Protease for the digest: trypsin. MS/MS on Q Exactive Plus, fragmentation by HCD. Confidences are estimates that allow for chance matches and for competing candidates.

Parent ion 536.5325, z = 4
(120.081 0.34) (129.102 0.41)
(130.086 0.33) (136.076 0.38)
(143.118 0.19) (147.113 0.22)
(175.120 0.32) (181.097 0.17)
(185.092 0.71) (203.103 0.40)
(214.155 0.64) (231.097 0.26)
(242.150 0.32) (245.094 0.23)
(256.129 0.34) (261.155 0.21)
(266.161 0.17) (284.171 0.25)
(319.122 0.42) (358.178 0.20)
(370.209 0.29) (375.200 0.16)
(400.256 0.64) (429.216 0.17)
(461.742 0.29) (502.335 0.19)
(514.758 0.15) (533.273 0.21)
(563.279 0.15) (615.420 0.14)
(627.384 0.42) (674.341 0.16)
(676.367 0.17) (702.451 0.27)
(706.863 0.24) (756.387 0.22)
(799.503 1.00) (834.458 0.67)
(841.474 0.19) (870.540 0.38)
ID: (+57.02)-ALQYVVDNDRDSLTIVHK - 0.40; else none of these - 0.60
Observed mass: 2142.101 Da
Ions assigned:
ion	m/z
y(1)	147.113
y(2)	284.171
y(12)(2+)	706.863
y(13)(2+)	756.387
b(2)	242.150
b(3)	370.209
b(4)	533.273
y(1)-H2O	129.102
y(1)-NH3	130.086
y(2)-H2O	266.161
a(2)	214.155
immonium Y	136.076